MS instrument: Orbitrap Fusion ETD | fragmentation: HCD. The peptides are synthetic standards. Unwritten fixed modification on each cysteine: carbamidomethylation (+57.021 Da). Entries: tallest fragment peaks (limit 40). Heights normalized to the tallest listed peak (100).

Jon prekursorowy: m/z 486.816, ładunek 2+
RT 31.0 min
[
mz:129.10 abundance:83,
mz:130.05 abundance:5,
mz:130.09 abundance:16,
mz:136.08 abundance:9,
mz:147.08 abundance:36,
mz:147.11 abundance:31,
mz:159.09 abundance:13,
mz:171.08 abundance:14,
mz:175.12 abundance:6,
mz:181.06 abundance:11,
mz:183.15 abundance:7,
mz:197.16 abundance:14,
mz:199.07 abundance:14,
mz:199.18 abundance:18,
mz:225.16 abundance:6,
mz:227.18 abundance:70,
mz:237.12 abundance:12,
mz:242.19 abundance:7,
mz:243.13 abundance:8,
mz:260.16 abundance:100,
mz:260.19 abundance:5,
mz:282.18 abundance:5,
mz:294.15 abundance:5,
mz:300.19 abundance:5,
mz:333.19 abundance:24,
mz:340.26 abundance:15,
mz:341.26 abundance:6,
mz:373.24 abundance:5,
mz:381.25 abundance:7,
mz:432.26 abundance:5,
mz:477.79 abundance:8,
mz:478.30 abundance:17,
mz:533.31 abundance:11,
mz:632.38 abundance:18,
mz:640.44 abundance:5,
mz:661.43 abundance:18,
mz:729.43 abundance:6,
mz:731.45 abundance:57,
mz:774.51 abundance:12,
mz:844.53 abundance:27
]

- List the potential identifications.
  - KIVVTVWK [0.99]

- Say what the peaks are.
  129.10 -> y1-H2O, 130.09 -> y1-NH3, 147.11 -> y1, 159.09 -> immonium W, 225.16 -> b2-NH3, 242.19 -> b2, 282.18 -> internal-VVT-H2O, 300.19 -> internal-VVT, 333.19 -> y2, 341.26 -> b3, 432.26 -> y3, 478.30 -> precursor-NH3^2, 533.31 -> y4, 632.38 -> y5, 640.44 -> b6, 731.45 -> y6, 844.53 -> y7

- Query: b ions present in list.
  b2, b3 and b6.

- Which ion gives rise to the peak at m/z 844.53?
  Peak m/z 844.53 -> y7: the last 7 residues (IVVTVWK), charge 1+.

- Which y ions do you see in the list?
  y1, y2, y3, y4, y5, y6 and y7.